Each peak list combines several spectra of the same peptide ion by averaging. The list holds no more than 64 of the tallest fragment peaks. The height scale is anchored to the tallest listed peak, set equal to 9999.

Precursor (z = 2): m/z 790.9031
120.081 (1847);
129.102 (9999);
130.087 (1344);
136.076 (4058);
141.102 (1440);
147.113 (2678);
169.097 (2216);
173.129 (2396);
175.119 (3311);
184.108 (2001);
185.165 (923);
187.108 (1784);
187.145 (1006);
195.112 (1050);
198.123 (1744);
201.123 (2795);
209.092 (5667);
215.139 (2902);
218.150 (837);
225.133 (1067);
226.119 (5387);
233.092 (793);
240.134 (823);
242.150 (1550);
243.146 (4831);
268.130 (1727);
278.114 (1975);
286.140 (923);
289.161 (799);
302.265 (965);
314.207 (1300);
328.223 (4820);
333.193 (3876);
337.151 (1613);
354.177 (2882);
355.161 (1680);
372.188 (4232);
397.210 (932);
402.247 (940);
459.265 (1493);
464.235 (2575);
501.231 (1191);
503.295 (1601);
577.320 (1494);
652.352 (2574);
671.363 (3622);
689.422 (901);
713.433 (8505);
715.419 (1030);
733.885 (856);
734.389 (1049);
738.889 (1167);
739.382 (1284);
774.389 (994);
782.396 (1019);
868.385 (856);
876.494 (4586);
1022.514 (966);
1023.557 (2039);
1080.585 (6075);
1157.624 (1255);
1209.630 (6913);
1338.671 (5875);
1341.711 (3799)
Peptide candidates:
1) YNPALDM(ox)AGALTTVK [0.90]
Elemental formula: C69H113N17O23S; Theoretical neutral mass: 1579.7916 Da; Cleavages seen: 4 of 14; Stretches of unproven order: Y1-N2, P3-L5, D6-A8, G9-V14
Labelled peaks:
120.081 (1847) [unknown];
129.102 (9999) [y1-H2O];
130.087 (1344) [y1-NH3];
136.076 (4058) [imm. Y];
141.102 (1440) [unknown];
147.113 (2678) [y1];
169.097 (2216) [unknown];
173.129 (2396) [unknown];
175.119 (3311) [unknown];
184.108 (2001) [unknown];
185.165 (923) [unknown];
187.108 (1784) [unknown];
187.145 (1006) [unknown];
195.112 (1050) [unknown];
198.123 (1744) [unknown];
201.123 (2795) [unknown];
209.092 (5667) [unknown];
215.139 (2902) [unknown];
218.150 (837) [unknown];
225.133 (1067) [unknown];
226.119 (5387) [unknown];
233.092 (793) [unknown];
240.134 (823) [unknown];
242.150 (1550) [unknown];
243.146 (4831) [unknown];
268.130 (1727) [unknown];
278.114 (1975) [b2];
286.140 (923) [unknown];
289.161 (799) [unknown];
302.265 (965) [unknown];
314.207 (1300) [unknown];
328.223 (4820) [unknown];
333.193 (3876) [unknown];
337.151 (1613) [unknown];
354.177 (2882) [unknown];
355.161 (1680) [unknown];
372.188 (4232) [unknown];
397.210 (932) [unknown];
402.247 (940) [unknown];
459.265 (1493) [unknown];
464.235 (2575) [unknown];
501.231 (1191) [unknown];
503.295 (1601) [unknown];
577.320 (1494) [unknown];
652.352 (2574) [y13^2];
671.363 (3622) [unknown];
689.422 (901) [y7];
713.433 (8505) [unknown];
715.419 (1030) [unknown];
733.885 (856) [unknown];
734.389 (1049) [unknown];
738.889 (1167) [unknown];
739.382 (1284) [unknown];
774.389 (994) [unknown];
782.396 (1019) [parent-NH3^2];
868.385 (856) [unknown];
876.494 (4586) [unknown];
1022.514 (966) [y10];
1023.557 (2039) [unknown];
1080.585 (6075) [unknown];
1157.624 (1255) [unknown];
1209.630 (6913) [unknown];
1338.671 (5875) [unknown];
1341.711 (3799) [unknown]

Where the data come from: Organism(s): Escherichia coli. The peptide ions were fragmented by HCD.